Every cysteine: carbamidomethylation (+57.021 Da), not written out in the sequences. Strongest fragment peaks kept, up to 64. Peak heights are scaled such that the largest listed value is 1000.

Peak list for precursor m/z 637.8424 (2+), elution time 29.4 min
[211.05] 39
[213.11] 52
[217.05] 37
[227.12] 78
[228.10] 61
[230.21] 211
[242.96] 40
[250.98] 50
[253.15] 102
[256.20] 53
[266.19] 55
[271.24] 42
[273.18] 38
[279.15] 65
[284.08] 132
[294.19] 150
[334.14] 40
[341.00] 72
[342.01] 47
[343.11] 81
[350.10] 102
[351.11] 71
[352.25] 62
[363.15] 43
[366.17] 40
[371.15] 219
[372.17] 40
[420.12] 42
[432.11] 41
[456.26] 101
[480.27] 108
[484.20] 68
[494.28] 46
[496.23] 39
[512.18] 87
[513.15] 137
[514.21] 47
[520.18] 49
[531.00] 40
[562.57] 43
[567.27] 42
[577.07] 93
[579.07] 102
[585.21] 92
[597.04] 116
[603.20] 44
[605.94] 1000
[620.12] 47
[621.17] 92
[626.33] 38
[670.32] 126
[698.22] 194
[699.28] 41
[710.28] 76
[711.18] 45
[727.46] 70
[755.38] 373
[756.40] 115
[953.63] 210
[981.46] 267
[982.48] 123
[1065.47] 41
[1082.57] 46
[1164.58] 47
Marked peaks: 256.20 is b_2 | 294.19 is y_2 | 343.11 is a_3 | 371.15 is b_3 | 372.17 is b_3 iso1 | 456.26 is a_4 | 484.20 is b_4 | 520.18 is y_4 | 567.27 is b_5-H2O | 577.07 is y_5 | 585.21 is b_5 | 670.32 is a_6 | 698.22 is b_6 | 699.28 is b_6 iso1 | 727.46 is a_7 | 755.38 is b_7 | 756.40 is b_7 iso1 | 981.46 is b_9 | 982.48 is b_9 iso1
Candidate: RVDITLGPEM[Oxidation]K
Certainty: confident
Alternative assignments: n/a
Chemical formula: C54H95N15O18S
Calculated mass: 1273.6700 Da
Matched intensity: 36%
Cleavages seen: 7 of 10
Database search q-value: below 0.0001
Protein: Carbamoyl phosphate synthase pyrimidine-specific large chain (pyrAB, P25994)
Protein's organism: Bacillus subtilis
Precursor neutral mass: 1273.670 Da

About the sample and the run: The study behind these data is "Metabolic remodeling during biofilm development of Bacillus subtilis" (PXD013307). The specimen is from Bacillus subtilis subsp. subtilis NCIB 3610 = ATCC 6051 = DSM 10. Experimental condition: strain: NCIB 3610; material: pellicle biofilm cells; time: 28 h. Protease for the digest: trypsin. The fragmentation method was HCD. Fragment tolerance: 0.5 m/z.